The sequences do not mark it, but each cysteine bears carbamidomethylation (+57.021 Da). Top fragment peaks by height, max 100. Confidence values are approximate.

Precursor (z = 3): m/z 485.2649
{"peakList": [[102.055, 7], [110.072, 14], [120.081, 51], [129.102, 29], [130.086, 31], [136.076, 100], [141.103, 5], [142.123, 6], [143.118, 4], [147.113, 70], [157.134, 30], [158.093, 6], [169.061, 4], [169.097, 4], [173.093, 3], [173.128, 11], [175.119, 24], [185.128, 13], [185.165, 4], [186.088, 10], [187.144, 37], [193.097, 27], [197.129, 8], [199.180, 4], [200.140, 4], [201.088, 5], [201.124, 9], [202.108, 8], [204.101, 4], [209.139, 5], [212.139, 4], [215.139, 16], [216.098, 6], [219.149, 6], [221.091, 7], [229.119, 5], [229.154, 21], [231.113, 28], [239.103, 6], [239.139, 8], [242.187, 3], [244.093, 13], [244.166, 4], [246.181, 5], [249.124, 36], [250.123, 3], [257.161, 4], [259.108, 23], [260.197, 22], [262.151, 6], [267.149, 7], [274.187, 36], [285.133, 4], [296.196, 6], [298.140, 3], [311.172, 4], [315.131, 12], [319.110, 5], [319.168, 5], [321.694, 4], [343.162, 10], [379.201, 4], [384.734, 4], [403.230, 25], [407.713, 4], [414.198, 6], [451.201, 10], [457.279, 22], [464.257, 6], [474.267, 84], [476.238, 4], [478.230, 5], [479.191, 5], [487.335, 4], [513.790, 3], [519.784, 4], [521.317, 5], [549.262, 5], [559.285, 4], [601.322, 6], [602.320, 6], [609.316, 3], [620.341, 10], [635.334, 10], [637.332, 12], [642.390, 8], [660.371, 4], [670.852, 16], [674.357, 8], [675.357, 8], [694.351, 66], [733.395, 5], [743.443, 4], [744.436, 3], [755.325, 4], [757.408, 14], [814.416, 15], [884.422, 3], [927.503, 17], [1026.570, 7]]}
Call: IANEVLGHYPNVK (prob. 99%)
Formula: C66H104N18O19
Calculated monoisotopic mass: 1452.7725 Da
Mass error: +0.2 ppm
Intensity explained: 37%
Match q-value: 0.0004
Taxon: Burkholderia thailandensis
Precursor neutral mass: 1452.773 Da
Stretches of unproven order: N3-E4, P10-N11
Fragment annotation: 147.113 y1 +K; 246.181 y2 +V; 457.279 y4 +PN; 620.341 y5 +Y; 757.408 y6 +H; 379.201 y6++; 814.416 y7 +G; 407.713 y7++; 927.503 y8 +L; 464.257 y8++; 1026.570 y9 +V; 513.790 y9++; 635.334 y11++ +NE; 670.852 y12++ +A; 185.128 b2 +IA; 129.102 y1-H2O; 130.086 y1-NH3; 229.154 y2-NH3; 157.134 a2; 311.172 int PNV; 315.131 int ANE; 343.162 int NEV; 414.198 int ANEV; 102.055 imm E; 110.072 imm H; 136.076 imm Y

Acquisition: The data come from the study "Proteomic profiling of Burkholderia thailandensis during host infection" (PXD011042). Organisms in this study: Homo sapiens and Burkholderia thailandensis. The study applies BONCAT labelling (azidonorleucine incorporated through an engineered methionyl-tRNA synthetase, then biotin click chemistry and streptavidin enrichment) to Burkholderia thailandensis. It profiles the bacterial proteome during infection of A549 human lung epithelial cells and compares it with bacterial monoculture in LB. Input lysates and enriched eluates were analysed, with three biological replicates per condition for the quantitative comparison. Sample conditions: extract: total lysate (input); fraction: gel band 10. Enzymatic digestion was performed using trypsin. Run on Q Exactive.